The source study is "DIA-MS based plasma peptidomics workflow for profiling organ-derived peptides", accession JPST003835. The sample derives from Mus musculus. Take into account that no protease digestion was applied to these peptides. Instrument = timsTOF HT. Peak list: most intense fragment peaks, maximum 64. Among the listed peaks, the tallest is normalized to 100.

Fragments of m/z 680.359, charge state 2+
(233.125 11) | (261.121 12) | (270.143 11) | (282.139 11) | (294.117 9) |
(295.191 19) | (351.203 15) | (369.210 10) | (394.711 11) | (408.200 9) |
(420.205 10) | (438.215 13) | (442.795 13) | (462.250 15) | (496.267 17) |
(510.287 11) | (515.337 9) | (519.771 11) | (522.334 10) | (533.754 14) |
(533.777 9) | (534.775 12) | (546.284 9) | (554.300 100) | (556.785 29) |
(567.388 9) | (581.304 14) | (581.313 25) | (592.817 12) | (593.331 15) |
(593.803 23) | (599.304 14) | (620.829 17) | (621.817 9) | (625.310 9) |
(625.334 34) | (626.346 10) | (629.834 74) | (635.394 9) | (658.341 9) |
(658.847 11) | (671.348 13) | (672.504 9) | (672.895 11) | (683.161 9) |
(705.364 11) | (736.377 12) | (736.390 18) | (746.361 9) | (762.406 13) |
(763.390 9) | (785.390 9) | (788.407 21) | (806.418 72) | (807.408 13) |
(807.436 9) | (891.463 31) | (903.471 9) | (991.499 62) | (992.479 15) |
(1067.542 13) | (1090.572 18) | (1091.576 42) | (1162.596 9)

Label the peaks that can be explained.
y4 (554.30), y5 (625.33), y6 (762.41), y8 (991.50), y9 (1090.57), y10(2+) (581.30), y11(2+) (629.83), b3 (270.14), b4 (369.21), b8 (806.42), b9 (903.47), b10(2+) (533.78), y11-H2O(2+) (620.83), b4-H2O (351.20), b8-H2O (788.41), b8-H2O(2+) (394.71), precursor-H2O(2+) (671.35)

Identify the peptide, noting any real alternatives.
TPAVTQHAPYFK (99%)

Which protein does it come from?
Thioredoxin-dependent peroxide reductase, mitochondrial (Prdx3, P20108), residues 63 to 74; number of other genes with the same peptide: 1.

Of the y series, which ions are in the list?
y4, y5, y6, y8, y9, y10 and y11.

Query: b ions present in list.
b3, b4, b8, b9 and b10.

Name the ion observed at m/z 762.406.
m/z 762.406 is labelled y6, which refers to the last 6 residues (HAPYFK), charge 1+.